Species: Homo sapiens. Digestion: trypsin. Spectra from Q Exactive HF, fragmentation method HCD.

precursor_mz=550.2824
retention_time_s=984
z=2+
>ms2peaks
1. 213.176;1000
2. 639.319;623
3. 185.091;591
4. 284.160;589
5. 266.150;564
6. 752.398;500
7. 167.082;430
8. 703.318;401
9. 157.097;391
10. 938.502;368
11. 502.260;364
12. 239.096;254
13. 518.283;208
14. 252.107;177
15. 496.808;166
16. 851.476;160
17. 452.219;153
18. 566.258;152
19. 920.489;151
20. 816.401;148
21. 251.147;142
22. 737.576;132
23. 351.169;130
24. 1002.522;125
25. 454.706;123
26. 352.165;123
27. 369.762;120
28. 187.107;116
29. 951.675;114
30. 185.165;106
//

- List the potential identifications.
  PSVLHNTGM(ox)K
Reliability: 99%

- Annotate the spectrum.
  157.097 = a2; 167.082 = b2-H2O; 185.091 = b2; 187.107 = int SV; 252.107 = int HN; 266.150 = b3-H2O; 284.160 = b3; 351.169 = y3; 352.165 = y6 2+; 452.219 = y4; 502.260 = y5-CH4SO; 518.283 = precursor-CH4SO 2+; 566.258 = y5; 639.319 = y6-CH4SO; 703.318 = y6; 752.398 = y7-CH4SO; 816.401 = y7; 851.476 = y8-CH4SO; 938.502 = y9-CH4SO

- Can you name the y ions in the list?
  y3, y4, y5, y6 and y7.

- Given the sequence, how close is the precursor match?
  The calculated value is m/z 550.2819, and the resulting error is +1.0 ppm.

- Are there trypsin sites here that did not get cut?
  No site was missed.